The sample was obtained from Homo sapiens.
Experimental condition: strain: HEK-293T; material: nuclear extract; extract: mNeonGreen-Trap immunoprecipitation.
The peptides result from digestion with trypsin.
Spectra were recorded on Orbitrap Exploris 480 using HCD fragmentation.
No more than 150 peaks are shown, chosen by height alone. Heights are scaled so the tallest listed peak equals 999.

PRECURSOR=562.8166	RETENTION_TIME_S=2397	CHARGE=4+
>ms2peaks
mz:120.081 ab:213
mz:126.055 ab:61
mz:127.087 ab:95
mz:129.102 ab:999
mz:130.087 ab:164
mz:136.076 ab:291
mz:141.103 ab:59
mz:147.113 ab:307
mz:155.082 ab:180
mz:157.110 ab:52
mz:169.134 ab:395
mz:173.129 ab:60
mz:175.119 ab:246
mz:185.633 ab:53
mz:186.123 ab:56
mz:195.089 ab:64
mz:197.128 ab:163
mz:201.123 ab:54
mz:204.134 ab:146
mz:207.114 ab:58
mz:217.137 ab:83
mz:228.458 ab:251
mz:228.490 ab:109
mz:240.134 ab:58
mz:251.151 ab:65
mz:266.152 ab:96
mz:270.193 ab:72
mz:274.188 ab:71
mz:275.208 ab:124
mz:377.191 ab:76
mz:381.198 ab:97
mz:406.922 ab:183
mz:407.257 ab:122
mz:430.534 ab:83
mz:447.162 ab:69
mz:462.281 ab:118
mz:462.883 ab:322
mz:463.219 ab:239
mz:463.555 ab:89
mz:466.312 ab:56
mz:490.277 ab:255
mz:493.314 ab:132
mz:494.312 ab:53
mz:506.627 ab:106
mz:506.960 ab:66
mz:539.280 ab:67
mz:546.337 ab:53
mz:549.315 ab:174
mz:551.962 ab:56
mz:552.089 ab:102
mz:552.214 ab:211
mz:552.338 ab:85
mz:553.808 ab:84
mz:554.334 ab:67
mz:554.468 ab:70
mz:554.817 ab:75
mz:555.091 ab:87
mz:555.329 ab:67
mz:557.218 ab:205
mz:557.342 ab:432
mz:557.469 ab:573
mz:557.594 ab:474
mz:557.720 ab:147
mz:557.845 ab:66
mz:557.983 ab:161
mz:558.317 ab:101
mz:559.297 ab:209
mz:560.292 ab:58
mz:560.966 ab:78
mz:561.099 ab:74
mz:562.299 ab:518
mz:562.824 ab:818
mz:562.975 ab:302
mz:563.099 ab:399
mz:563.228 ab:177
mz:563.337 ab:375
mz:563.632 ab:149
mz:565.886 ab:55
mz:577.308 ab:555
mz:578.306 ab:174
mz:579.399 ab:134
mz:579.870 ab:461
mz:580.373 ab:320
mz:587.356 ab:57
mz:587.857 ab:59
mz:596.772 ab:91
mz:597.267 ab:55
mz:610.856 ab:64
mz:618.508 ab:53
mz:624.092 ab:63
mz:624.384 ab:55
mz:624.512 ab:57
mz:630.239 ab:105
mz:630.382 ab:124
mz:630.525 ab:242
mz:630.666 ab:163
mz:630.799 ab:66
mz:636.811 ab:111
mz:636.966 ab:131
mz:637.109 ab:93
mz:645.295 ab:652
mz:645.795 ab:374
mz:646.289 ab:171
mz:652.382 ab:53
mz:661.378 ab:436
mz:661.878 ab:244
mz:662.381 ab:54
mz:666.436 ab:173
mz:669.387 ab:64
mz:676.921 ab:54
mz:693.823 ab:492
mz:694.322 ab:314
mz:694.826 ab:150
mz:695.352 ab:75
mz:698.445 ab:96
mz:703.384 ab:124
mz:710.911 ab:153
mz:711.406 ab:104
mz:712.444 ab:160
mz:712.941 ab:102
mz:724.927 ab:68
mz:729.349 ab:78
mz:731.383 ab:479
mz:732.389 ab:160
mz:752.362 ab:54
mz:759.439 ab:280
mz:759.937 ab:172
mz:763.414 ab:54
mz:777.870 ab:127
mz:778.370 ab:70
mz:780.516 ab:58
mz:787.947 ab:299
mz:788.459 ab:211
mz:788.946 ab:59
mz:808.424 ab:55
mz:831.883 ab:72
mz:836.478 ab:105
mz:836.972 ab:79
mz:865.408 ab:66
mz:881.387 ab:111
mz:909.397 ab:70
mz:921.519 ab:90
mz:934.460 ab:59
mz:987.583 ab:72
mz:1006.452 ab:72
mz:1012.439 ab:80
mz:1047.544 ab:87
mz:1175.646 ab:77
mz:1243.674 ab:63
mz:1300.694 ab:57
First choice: RYGLSPGPVTESTRPVYLKK [firm, 99%]
Modifications: none | Calculated mass: 2247.2376 Da | Error: -0.1 ppm | Explained intensity: 26% | Backbone bonds with an ion: 11 of 19 | Source protein: Inner nuclear membrane protein Man1 (LEMD3, Q9Y2U8) | Position in protein: 23-42 | Observed mass: 2247.237 Da
Ion assignments:
129.102 y1-H2O
130.087 y1-NH3
136.076 Y immonium
147.113 y1
275.208 y2
377.191 b3
462.281 a4
490.277 b4
506.627 y13^3+
506.960 y13^3+ isotope
546.337 y9^2+
549.315 a5
557.983 y15^3+
558.317 y15^3+ isotope
559.297 b5-H2O
577.308 b5
610.856 y10^2+
661.378 y11^2+
661.878 y11^2+ isotope
662.381 y11^2+ 2nd isotope
703.384 a7
710.911 y12^2+
731.383 b7
732.389 b7 isotope
759.439 y13^2+
759.937 y13^2+ isotope
787.947 y14^2+
836.478 y15^2+